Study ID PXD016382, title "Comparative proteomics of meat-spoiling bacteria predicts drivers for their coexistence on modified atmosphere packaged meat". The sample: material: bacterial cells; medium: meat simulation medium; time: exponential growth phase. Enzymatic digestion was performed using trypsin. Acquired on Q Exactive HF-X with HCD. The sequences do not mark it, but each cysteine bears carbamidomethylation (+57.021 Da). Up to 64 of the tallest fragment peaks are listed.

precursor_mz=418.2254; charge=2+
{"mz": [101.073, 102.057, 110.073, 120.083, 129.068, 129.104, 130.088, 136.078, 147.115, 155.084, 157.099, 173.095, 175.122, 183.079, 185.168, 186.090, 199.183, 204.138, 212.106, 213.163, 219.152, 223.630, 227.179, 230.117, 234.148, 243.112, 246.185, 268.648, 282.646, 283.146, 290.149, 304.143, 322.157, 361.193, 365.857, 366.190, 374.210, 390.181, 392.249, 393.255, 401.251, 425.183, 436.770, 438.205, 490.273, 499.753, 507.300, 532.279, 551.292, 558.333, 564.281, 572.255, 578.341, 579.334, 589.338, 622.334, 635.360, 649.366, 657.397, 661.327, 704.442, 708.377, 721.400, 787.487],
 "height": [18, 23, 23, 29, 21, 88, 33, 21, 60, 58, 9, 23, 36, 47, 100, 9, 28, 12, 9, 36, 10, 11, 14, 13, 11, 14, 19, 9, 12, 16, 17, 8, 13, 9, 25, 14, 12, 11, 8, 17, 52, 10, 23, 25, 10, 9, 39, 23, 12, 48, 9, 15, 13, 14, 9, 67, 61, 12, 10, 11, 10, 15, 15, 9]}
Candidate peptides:
  EAGANFVK: 0.99
Calculated monoisotopic mass: 834.4236 Da
Matched intensity: 36%
Bonds covered: 6 of 7
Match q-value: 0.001
From protein: Deoxyribose-phosphate aldolase (deoC, A0AAW9K315)
Location: 145-152
Precursor neutral mass: 834.436 Da
Ion assignments:
129.104 → y1-H2O
635.360 → y6
147.115 → y1
183.079 → b2-H2O
507.300 → y4
130.088 → y1-NH3
120.083 → immonium F
173.095 → a2
102.057 → a1
246.185 → y2
393.255 → y3
572.255 → b6-H2O
243.112 → internal GAN
578.341 → y5
230.117 → a3
390.181 → internal GANF
490.273 → y4-NH3
425.183 → b5-H2O
361.193 → internal NFV